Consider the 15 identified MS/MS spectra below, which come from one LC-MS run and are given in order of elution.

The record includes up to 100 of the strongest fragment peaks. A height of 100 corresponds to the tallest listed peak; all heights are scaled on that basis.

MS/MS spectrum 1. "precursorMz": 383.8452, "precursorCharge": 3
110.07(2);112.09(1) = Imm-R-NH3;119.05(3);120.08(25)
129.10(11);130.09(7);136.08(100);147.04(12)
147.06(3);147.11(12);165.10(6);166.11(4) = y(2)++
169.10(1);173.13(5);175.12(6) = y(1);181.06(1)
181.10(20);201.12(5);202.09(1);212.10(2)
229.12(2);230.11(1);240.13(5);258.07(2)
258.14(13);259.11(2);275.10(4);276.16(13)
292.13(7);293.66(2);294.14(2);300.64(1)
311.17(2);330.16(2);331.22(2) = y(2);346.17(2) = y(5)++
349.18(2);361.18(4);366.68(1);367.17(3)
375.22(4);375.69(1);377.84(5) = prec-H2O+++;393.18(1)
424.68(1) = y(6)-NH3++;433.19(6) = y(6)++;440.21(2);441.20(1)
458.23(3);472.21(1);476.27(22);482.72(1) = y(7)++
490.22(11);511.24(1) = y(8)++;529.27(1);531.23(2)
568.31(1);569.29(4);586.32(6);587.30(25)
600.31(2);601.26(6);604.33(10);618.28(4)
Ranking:
  QGVC[+71.0371]C[+71.0371]ADRR 90%
Protein: Progranulin (GRN, P28799)

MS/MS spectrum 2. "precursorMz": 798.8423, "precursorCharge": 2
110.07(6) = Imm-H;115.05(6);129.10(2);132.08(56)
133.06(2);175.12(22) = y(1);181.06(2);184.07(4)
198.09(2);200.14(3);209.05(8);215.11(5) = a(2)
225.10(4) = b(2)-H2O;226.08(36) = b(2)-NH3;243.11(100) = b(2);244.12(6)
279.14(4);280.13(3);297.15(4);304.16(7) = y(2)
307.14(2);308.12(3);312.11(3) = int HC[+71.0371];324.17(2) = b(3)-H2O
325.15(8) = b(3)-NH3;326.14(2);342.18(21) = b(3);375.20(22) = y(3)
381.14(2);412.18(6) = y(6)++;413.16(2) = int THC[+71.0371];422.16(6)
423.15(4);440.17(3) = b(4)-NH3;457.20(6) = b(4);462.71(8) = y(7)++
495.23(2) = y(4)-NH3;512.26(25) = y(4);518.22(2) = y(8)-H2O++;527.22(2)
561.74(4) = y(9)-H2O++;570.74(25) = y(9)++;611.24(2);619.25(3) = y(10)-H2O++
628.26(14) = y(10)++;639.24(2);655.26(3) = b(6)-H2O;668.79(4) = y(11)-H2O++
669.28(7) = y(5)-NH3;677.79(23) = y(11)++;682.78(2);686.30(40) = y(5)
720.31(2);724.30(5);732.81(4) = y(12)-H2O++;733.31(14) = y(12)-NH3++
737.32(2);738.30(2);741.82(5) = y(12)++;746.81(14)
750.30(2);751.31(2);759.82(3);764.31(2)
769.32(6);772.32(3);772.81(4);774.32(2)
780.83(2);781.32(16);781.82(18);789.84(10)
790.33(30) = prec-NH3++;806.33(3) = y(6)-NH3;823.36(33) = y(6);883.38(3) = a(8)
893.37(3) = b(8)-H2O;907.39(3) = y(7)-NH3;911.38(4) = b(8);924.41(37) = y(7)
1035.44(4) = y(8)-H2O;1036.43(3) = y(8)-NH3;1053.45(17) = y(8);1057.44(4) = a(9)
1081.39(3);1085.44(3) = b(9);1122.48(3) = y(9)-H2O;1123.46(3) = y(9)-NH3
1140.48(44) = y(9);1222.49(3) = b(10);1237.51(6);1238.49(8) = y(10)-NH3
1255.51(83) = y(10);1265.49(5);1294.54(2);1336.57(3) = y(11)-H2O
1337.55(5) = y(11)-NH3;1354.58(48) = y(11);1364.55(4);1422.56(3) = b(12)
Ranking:
  NQVDSETHC[+71.0371]HAER 90%
Protein: DNA dC->dU-editing enzyme APOBEC-3C (APOBEC3C, Q9NRW3)

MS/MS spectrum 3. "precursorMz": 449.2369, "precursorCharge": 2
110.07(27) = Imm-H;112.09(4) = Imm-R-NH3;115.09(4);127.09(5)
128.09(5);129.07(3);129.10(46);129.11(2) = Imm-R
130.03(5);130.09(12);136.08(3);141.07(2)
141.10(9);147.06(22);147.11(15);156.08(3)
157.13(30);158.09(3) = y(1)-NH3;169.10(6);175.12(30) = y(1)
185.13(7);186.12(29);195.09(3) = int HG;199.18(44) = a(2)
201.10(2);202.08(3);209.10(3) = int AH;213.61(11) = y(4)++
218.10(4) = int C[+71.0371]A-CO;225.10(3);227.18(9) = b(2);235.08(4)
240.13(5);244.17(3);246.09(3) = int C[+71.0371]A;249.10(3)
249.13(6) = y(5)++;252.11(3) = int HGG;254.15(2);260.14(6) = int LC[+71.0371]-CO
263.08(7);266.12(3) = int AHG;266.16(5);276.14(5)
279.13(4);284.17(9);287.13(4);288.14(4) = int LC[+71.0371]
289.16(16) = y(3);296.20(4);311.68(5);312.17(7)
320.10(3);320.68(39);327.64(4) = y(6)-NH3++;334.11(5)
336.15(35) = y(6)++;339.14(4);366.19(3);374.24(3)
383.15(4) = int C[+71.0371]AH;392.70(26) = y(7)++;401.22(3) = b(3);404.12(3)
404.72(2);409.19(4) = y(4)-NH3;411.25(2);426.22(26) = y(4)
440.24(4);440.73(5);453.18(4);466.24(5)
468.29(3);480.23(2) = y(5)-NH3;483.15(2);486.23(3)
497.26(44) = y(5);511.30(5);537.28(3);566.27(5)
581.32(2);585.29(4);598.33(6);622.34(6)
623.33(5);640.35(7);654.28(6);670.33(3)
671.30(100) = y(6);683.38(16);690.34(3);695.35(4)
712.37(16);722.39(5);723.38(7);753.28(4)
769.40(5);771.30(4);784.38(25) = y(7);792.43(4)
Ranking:
  ILC[+71.0371]AHGGR 90%
Protein: Zinc finger CCCH-type antiviral protein 1 (ZC3HAV1, Q7Z2W4)

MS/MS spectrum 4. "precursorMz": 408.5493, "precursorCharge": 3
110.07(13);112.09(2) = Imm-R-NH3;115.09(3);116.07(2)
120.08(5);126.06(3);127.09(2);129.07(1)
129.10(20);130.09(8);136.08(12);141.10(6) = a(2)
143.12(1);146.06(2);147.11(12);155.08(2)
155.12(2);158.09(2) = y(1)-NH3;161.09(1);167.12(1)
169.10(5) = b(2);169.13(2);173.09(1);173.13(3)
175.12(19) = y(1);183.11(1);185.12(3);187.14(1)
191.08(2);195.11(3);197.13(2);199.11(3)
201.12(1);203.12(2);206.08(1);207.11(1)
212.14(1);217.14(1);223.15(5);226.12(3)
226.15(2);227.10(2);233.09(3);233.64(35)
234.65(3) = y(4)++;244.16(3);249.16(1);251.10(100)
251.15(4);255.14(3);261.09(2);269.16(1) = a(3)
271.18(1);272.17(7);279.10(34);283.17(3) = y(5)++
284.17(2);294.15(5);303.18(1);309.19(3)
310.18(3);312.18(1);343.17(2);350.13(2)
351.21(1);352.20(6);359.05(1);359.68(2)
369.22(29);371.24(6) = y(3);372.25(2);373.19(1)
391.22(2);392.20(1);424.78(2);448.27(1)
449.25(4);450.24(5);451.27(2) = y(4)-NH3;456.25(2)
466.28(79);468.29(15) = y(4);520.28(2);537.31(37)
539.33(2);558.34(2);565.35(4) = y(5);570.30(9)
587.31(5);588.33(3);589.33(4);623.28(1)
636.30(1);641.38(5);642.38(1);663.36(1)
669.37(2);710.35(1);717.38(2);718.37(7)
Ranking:
  APQTSSSPPPVR 90%
Calculated mass: 1222.6306 Da
Precursor error: -3.7 ppm
Explained intensity: 11%
Protein: Serine/arginine repetitive matrix protein 1 (SRRM1, Q8IYB3)

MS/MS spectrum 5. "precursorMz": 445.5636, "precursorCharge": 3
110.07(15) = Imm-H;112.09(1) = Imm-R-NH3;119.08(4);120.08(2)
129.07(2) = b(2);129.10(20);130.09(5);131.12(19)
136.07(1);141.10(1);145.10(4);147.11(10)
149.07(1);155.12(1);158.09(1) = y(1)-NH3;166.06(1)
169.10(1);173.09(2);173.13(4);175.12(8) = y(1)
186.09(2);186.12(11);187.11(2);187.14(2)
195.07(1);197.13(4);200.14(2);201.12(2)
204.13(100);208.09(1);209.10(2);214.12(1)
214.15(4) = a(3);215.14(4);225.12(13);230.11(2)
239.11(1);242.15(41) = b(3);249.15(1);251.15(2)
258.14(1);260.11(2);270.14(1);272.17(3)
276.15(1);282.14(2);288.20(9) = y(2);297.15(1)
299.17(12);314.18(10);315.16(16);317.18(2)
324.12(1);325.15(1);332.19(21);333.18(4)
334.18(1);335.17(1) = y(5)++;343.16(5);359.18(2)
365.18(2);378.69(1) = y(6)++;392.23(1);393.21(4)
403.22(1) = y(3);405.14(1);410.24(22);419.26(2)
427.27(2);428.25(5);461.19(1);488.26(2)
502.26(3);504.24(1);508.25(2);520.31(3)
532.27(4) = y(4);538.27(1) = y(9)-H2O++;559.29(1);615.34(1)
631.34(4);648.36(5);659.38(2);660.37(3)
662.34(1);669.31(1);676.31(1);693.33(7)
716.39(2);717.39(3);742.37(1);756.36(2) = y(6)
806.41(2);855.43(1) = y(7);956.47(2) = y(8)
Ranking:
  GALHTVSHEDIR 99%
Calculated mass: 1333.6739 Da
Precursor error: -3.7 ppm
Explained intensity: 19%
Protein: Liprin-alpha-1 (PPFIA1, Q13136)

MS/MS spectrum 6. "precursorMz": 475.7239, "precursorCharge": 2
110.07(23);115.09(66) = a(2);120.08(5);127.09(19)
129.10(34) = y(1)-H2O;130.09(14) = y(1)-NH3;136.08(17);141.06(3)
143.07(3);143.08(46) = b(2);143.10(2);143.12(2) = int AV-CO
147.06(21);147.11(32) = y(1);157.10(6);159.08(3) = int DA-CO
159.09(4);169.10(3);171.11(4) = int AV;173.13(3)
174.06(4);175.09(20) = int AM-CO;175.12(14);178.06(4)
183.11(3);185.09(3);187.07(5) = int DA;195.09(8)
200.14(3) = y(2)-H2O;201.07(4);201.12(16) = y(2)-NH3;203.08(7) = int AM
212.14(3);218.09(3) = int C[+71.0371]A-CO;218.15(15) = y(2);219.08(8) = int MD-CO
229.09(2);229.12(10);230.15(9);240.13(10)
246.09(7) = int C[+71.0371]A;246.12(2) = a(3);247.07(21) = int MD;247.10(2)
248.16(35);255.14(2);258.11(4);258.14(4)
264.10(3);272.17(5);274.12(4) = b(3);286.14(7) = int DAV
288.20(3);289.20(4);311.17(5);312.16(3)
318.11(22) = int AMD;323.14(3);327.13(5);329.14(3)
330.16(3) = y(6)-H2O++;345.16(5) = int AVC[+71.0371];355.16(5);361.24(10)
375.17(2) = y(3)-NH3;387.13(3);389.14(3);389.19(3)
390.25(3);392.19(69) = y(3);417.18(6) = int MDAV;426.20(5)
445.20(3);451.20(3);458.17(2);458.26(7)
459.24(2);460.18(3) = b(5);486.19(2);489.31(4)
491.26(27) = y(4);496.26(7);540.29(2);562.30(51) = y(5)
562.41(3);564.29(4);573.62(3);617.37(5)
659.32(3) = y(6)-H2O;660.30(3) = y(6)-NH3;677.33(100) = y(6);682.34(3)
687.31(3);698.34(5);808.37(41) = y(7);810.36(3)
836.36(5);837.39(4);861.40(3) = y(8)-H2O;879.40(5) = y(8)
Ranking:
  AAMDAVC[+71.0371]AK 90%
Protein: N-alpha-acetyltransferase 40 (NAA40, Q86UY6)

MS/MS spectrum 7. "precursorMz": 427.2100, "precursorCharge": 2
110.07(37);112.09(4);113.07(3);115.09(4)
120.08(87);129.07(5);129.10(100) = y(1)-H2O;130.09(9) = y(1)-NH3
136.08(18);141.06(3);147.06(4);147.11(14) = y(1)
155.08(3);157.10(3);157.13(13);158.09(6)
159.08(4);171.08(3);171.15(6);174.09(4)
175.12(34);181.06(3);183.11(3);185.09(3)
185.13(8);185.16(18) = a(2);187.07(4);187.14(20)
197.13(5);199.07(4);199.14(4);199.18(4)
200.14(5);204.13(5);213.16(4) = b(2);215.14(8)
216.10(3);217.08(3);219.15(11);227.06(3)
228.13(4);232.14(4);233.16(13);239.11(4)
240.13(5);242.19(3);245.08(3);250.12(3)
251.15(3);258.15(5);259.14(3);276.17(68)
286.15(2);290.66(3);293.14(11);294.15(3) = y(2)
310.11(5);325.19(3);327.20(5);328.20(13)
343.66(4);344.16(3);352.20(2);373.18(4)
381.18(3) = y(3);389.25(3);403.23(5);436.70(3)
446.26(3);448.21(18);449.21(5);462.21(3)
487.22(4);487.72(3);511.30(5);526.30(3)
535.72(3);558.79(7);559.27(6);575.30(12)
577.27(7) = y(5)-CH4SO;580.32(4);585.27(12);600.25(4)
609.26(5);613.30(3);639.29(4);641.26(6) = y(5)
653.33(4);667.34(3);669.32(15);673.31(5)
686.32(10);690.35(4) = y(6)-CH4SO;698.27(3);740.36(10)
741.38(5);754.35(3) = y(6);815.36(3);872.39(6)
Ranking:
  VLEMSM[+15.9949]K 90%
Calculated mass: 852.4085 Da
Precursor error: -3.6 ppm
Explained intensity: 20%
Protein: WD repeat-containing protein 11 (WDR11, Q9BZH6)

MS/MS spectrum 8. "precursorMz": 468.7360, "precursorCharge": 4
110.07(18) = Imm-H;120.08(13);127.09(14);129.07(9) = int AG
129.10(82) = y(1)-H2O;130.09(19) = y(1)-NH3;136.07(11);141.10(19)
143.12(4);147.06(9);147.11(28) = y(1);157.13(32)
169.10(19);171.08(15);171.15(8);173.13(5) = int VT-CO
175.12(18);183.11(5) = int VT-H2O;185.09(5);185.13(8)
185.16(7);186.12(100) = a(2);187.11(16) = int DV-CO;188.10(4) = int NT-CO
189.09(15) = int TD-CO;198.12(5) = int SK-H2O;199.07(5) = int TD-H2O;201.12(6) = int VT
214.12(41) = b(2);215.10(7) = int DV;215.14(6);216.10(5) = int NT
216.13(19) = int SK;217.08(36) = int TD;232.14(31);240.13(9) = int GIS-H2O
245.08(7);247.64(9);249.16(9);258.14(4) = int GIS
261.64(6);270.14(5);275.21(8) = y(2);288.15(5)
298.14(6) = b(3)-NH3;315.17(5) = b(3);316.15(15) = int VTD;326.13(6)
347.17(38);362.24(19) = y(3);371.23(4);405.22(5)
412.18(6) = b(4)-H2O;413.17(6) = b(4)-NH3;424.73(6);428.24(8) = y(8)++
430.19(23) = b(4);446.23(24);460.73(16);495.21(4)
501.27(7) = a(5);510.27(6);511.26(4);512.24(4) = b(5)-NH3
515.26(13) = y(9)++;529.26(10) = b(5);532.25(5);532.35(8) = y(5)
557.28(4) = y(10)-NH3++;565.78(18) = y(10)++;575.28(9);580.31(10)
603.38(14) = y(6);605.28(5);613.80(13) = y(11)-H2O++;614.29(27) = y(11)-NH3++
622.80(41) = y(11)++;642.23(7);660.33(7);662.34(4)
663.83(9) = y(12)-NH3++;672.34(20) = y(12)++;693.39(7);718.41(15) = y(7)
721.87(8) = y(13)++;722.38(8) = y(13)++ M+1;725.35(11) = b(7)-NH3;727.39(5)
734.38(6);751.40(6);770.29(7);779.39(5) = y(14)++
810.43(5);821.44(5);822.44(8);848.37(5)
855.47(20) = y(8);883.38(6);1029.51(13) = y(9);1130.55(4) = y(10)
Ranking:
  NVTDVVNTC[+71.0371]HDAGISKK 90%
Protein: RNA-splicing ligase RtcB homolog (RTCB, Q9Y3I0)

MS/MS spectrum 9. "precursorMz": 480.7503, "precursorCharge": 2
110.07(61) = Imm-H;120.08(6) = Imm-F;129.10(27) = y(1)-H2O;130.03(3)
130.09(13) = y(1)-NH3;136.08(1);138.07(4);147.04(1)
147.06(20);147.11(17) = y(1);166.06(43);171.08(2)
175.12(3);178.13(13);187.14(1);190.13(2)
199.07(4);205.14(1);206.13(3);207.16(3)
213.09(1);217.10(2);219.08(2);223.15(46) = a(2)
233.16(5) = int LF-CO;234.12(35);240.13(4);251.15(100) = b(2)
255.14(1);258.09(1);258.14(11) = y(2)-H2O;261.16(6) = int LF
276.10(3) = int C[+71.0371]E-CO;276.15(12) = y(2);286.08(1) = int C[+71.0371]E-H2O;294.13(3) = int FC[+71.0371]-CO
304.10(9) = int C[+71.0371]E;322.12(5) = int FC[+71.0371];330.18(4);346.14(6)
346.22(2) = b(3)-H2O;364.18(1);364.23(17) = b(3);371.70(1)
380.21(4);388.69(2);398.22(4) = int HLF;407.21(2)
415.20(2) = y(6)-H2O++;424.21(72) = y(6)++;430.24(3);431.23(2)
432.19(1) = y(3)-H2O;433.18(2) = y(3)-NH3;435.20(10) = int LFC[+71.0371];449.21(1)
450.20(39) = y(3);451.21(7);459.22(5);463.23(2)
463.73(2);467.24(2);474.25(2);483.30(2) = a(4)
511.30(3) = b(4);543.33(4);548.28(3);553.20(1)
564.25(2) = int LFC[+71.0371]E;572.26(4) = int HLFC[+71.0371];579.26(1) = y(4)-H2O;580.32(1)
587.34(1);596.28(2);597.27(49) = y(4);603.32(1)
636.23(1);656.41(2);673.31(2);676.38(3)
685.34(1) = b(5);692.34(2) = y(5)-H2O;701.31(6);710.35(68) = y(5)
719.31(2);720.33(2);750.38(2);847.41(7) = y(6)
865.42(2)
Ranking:
  LHLFC[+71.0371]EK 90%
Protein: E3 ubiquitin-protein ligase TRIM21 (TRIM21, P19474)

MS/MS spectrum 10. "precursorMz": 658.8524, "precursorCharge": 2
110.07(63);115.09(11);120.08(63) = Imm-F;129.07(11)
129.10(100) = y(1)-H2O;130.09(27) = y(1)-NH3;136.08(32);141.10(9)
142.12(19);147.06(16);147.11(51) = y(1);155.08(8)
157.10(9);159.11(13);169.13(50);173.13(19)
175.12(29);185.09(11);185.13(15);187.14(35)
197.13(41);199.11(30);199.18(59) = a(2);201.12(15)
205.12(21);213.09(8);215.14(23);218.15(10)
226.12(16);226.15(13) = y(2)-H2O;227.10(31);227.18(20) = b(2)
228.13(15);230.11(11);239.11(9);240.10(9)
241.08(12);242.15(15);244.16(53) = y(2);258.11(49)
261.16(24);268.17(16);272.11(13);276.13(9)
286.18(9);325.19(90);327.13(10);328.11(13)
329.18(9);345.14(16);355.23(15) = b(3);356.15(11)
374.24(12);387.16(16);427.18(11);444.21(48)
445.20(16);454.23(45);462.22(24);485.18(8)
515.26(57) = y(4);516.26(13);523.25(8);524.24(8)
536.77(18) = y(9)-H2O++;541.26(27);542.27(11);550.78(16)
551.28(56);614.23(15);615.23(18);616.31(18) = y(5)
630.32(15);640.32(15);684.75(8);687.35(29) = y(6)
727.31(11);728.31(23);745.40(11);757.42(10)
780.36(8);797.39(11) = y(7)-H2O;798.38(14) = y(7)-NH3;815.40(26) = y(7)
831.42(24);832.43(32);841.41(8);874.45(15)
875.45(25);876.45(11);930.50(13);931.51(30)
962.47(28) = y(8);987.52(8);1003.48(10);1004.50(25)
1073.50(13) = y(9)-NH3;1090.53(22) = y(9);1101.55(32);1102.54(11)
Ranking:
  IIQFQATPC[+71.0371]PK 90%
Protein: Recombining binding protein suppressor of hairless (RBPJ, Q06330)
Likely also present: LTPEEEEILNK [z=2] - b(2) 215.14, y(2) 261.16, y(3) 374.24, y(6) 745.40, y(7) 874.45, y(8) 1003.48

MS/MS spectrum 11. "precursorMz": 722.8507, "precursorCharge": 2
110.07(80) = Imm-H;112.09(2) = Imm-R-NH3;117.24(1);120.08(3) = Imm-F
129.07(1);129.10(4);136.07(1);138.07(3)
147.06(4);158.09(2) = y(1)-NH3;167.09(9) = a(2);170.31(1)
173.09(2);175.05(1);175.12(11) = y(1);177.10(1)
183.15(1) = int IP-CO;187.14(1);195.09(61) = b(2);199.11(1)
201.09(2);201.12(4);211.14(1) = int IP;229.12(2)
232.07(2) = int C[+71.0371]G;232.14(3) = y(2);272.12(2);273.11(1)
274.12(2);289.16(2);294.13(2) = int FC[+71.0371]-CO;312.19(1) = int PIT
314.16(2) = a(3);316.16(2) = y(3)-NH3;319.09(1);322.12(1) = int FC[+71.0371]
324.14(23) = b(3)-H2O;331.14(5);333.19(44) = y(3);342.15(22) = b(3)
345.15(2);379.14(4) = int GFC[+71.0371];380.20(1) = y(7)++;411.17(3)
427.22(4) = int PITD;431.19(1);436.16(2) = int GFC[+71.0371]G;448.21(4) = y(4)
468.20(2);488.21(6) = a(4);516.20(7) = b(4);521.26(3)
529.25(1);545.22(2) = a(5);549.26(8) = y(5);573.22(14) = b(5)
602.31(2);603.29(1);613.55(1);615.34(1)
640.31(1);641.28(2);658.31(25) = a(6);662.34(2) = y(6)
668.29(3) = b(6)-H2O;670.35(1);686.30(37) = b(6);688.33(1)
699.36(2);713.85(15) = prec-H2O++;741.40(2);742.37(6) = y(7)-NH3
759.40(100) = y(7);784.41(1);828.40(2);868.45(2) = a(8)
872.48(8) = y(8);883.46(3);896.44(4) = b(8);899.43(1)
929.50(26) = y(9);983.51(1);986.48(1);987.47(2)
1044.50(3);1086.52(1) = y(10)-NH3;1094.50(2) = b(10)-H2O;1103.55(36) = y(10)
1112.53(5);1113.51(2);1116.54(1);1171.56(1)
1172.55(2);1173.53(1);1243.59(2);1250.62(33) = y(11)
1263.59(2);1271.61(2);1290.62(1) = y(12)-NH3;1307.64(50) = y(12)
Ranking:
  HGFC[+71.0371]GIPITDTGR 90%
Protein: Inosine-5'-monophosphate dehydrogenase 2 (IMPDH2, P12268)

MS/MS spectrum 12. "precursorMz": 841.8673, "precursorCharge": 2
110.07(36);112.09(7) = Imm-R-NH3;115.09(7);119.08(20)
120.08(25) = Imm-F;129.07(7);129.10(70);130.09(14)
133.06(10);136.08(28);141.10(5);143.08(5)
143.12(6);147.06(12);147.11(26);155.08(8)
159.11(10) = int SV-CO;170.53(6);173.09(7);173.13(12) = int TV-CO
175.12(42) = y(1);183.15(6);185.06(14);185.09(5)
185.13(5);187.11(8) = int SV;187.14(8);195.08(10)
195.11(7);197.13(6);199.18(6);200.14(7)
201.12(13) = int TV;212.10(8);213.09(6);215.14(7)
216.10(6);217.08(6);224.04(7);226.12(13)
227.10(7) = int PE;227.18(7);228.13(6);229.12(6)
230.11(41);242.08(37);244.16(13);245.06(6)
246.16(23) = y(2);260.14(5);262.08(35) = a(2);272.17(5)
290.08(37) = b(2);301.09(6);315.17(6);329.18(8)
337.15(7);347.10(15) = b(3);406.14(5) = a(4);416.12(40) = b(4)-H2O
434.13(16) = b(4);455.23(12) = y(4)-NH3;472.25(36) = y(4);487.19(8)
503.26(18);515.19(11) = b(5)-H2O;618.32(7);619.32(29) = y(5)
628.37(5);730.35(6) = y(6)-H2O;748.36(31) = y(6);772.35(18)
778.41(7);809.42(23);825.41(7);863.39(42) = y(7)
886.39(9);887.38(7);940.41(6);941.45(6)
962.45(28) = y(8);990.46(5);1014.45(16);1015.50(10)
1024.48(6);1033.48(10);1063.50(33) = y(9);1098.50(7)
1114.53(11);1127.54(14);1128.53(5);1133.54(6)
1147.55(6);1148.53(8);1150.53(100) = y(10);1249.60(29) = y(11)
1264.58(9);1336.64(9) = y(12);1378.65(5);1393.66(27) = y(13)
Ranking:
  DC[+71.0371]GSVSTVDEFPEAR 90%
Protein: OTU domain-containing protein 4 (OTUD4, Q01804)

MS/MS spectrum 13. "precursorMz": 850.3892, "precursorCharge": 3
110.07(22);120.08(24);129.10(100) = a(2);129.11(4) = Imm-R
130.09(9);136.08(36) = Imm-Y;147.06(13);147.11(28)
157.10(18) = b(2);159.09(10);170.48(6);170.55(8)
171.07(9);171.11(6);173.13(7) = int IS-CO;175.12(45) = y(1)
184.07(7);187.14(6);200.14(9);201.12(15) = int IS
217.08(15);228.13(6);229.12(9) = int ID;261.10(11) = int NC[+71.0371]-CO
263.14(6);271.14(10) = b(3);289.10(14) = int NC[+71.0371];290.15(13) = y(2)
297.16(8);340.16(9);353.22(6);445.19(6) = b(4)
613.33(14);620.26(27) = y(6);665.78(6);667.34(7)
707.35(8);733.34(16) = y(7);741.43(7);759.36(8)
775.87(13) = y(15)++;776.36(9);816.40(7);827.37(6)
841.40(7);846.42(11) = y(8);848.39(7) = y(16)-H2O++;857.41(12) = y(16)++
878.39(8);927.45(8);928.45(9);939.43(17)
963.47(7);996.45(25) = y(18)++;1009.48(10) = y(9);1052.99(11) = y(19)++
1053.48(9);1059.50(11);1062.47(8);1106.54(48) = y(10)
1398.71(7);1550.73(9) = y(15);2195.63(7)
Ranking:
  GVNC[+71.0371]IDYYSGGDKPYLISGADDR 90%
Protein: Coatomer subunit beta' (COPB2, P35606)

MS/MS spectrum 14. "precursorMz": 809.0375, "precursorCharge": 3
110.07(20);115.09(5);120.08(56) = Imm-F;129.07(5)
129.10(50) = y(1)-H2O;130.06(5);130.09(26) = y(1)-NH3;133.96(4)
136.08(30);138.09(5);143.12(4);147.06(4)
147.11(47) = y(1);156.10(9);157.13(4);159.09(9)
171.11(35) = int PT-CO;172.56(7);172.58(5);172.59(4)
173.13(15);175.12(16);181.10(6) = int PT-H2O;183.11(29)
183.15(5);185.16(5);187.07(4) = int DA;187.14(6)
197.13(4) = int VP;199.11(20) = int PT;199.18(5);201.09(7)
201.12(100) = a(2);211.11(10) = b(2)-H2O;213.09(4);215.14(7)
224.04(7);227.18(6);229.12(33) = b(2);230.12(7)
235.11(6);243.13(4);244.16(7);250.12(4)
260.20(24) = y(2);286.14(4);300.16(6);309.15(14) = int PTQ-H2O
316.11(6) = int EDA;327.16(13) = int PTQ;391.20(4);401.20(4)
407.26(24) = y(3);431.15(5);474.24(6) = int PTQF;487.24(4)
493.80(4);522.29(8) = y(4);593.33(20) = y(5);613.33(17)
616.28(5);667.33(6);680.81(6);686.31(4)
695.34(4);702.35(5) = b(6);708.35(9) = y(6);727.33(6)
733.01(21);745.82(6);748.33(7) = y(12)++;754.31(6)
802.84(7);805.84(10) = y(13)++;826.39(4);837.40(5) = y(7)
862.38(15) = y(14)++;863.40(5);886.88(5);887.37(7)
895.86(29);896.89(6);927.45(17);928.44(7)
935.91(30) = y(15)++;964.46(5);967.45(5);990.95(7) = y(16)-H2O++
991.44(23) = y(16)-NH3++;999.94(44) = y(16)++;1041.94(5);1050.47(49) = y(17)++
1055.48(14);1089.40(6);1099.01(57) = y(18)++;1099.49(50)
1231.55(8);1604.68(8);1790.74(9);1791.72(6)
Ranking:
  EVPTQFLDRDEEEEDADFLK 99%
Calculated mass: 2424.0969 Da
Precursor error: -2.6 ppm
Explained intensity: 57%
Protein: Probable ATP-dependent RNA helicase DDX10 (DDX10, Q13206)

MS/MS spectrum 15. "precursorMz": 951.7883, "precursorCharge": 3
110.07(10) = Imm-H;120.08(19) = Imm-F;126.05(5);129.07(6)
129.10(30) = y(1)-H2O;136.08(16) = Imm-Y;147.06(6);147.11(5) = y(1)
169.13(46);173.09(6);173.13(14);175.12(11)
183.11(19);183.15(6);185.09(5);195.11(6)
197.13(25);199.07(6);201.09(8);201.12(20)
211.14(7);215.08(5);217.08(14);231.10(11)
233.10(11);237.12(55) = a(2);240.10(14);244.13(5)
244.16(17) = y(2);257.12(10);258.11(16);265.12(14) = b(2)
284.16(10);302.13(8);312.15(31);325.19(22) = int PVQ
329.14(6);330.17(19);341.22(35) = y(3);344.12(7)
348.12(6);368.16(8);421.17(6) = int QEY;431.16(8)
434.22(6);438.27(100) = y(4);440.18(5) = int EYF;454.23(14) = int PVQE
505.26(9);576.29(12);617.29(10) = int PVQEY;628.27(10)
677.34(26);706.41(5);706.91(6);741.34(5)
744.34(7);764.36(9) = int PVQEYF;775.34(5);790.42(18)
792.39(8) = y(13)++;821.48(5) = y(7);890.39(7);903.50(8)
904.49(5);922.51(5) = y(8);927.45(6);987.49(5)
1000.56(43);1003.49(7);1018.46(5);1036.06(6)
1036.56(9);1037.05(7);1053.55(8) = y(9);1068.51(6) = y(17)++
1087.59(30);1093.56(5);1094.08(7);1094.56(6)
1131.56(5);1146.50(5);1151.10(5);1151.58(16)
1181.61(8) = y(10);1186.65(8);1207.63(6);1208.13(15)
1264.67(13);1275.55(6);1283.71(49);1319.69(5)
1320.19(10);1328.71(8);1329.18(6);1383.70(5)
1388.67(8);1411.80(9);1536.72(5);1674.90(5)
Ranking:
  TYPVQEYFLEDC[+71.0371]IQMTHFVPPPK 90%
Protein: ATP-dependent RNA helicase A (DHX9, Q08211)

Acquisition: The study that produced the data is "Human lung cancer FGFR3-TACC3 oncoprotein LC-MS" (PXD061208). The sample derives from Homo sapiens. The study looks for interaction partners that may mediate oncogenesis driven by the FGFR3-TACC3 fusion in lung cancer. FLAG immunoprecipitates from A549 cells expressing FGFR3 or one of two FGFR3-TACC3 fusion variants (FTS, FTL) were analysed by label-free quantitative proteomics. Sample conditions: strain: A549; material: cell lysate immunoprecipitate; genotype: FGFR3 overexpression; extract: anti-FLAG immunoprecipitation. The peptides come from proteins digested with trypsin. Precursors were fragmented using HCD; instrument: Orbitrap Exploris 480.